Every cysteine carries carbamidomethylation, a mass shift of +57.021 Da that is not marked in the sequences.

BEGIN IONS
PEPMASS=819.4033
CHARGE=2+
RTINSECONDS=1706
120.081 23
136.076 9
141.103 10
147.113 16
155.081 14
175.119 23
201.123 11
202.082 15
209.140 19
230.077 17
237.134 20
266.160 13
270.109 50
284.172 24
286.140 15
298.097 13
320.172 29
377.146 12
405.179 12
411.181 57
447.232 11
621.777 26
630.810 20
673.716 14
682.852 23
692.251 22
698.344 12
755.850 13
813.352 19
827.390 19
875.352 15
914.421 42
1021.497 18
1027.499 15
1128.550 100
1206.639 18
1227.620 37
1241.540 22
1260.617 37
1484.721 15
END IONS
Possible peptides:
- ICHVTLSETASTYR	99%
Formula: C69H112N20O24S | Error: +2.5 ppm | Backbone bonds with an ion: 8 of 13 | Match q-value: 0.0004 | Observed mass: 1636.792 Da | Order taken from the database: I1-C2, T9-Y13
Identified fragments:
136.076 → Y immonium
175.119 → y1
320.172 → y2-H2O
411.181 → b3
682.852 → y12++
698.344 → y6
827.390 → y7
914.421 → y8
1027.499 → y9
1128.550 → y10
1227.620 → y11

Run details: Proteins were cut into peptides with trypsin. For these spectra the fragmentation method was HCD.